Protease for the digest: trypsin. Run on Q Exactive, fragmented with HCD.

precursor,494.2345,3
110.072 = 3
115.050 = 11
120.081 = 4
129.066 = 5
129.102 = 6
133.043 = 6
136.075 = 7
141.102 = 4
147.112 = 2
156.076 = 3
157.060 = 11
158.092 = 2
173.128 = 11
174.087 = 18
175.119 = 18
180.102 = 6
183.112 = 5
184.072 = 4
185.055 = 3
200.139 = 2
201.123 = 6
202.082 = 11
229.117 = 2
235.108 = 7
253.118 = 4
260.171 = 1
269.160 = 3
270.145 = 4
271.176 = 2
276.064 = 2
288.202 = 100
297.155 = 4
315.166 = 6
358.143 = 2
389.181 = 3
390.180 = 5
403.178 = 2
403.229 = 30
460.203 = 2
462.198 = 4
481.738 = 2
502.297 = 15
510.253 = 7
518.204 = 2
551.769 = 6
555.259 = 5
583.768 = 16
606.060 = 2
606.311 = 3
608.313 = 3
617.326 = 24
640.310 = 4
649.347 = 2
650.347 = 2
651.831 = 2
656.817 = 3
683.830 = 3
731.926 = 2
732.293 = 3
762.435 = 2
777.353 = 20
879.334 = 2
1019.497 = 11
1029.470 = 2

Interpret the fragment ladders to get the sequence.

The neutral mass of the precursor (m/z 494.2345, 3+) is 1479.682 Da.

y series | from C-terminus | start H2O + H+ (19.018):
y1 175.119: +156.101 = R
y2 288.202: +113.083 = L/I
y3 403.229: +115.027 = D
y4 502.297: +99.068 = V
y5 617.326: +115.029 = D
y6 777.353: +160.027 = C(+57.02)
y? 1019.497: +242.144 = maybe E + L/I, or K + N; order not shown
Remainder from the last y ion to MH+: 461.19 = a stretch of undetermined residues

b series, N-terminal end first, starting from the mass of a proton (1.007):
b2 202.082: +201.075 = maybe N + S; order not shown
b3 315.166: +113.084 = L/I
b4 462.198: +147.032 = M(+15.99)

Partial sequence: [gap 201.075]LM[Oxidation][gap 242.144]C[Carbamidomethyl]DVDLR. I and L are not distinguished.

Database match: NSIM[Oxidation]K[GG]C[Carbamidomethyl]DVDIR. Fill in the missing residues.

Gap 201.075 -> NS (201.075)
Gap 242.144 -> K[GG] (242.138)
Total: 1479.681 Da calculated, 1479.682 Da from the precursor.

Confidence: almost certain
Identified fragments: [(133.04, "imm(C(cam))"), (158.09, "y(1)-NH3"), (173.13, "int(SI-CO)"), (174.09, "a(2)"), (175.12, "y(1)"), (183.11, "int(SI-H2O)"), (184.07, "b(2)-H2O"), (185.06, "b(2)-NH3"), (201.12, "int(SI)"), (202.08, "b(2)"), (229.12, "int(DI)"), (271.18, "y(2)-NH3"), (276.06, "int(C[Carbamidomethyl]D)"), (288.20, "y(2)"), (297.16, "b(3)-H2O"), (315.17, "b(3)"), (389.18, "y(6)++"), (390.18, "int(M[Oxidation]K[GG])"), (403.18, "int(K[GG]C[Carbamidomethyl])"), (403.23, "y(3)"), (462.20, "b(4)"), (502.30, "y(4)"), (510.25, "y(7)++"), (518.20, "int(K[GG]C[Carbamidomethyl]D)"), (551.77, "y(8)-CH4SO++"), (583.77, "y(8)++"), (608.31, "y(9)-CH4SO++"), (617.33, "y(5)"), (640.31, "y(9)++"), (651.83, "y(10)-CH4SO++"), (683.83, "y(10)++"), (777.35, "y(6)"), (1019.50, "y(7)")]